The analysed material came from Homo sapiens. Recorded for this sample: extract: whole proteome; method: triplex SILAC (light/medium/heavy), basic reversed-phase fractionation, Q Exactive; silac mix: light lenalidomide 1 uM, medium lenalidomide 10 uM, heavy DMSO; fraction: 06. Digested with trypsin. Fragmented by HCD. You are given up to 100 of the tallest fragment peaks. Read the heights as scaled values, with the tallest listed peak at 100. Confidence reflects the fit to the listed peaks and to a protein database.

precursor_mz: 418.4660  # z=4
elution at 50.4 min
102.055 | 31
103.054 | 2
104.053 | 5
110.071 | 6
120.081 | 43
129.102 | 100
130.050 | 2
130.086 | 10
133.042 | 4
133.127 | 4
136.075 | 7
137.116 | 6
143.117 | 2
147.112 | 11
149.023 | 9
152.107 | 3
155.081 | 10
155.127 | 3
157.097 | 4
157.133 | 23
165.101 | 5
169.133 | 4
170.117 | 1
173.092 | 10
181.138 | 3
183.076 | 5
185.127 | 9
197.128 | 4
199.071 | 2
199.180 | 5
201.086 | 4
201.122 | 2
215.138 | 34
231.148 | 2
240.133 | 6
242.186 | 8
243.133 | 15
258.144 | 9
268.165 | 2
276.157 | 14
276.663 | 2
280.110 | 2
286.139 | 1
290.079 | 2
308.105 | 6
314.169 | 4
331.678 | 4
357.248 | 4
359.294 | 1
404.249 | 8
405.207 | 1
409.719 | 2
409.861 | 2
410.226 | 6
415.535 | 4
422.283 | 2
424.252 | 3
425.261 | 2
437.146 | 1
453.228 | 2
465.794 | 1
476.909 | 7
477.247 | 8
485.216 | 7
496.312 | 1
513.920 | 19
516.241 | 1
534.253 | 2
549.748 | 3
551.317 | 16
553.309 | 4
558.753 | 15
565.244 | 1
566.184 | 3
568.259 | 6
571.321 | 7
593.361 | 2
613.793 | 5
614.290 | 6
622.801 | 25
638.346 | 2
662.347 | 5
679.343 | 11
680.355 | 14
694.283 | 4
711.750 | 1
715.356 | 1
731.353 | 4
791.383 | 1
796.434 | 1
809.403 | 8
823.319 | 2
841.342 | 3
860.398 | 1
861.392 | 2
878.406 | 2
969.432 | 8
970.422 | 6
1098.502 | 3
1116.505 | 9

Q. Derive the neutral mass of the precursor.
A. The expression (m/z − 1.00728) × 4 evaluates to 1669.835 Da.

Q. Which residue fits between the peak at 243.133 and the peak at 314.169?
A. It works out to 71.036, which fits alanine (A) (residue mass 71.037).

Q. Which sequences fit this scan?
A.
1. LEALKFC[Carbamidomethyl]EEFKEK (prob. 0.99)

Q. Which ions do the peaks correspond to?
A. y1 (147.112) | y2 (276.157) | y3 (404.249) | y4 (551.317) | y5 (680.355) | y6 (809.403) | y6²⁺ (405.207) | y7 (969.432) | y7²⁺ (485.216) | y8 (1116.505) | y8²⁺ (558.753) | y9²⁺ (622.801) | y9³⁺ (415.535) | y10²⁺ (679.343) | y10³⁺ (453.228) | y11³⁺ (476.909) | b2 (243.133) | b3 (314.169) | y1-H2O (129.102) | y1-NH3 (130.086) | y2-H2O (258.144) | y5-H2O (662.347) | y5-H2O²⁺ (331.678) | y6-H2O (791.383) | y8-H2O²⁺ (549.748) | y9-H2O²⁺ (613.793) | y9-NH3²⁺ (614.290) | a2 (215.138) | int(AL-CO) (157.133) | int(EA-CO) (173.092) | int(EA-H2O) (183.076) | int(AL) (185.127) | int(EA) (201.086) | int(LK) (242.186) | int(FC[Carbamidomethyl]-CO) (280.110) | int(C[Carbamidomethyl]E) (290.079) | int(FC[Carbamidomethyl]) (308.105) | int(FC[Carbamidomethyl]E) (437.146) | int(EEFK) (534.253) | int(KFC[Carbamidomethyl]E) (565.244) | immonium E (102.055) | immonium F (120.081) | immonium C(cam) (133.042) | y11³⁺ iso1 (477.247)

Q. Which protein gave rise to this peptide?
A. Exportin-5 (XPO5, Q9HAV4), residues 31 to 43.

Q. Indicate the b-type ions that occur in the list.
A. b2 and b3.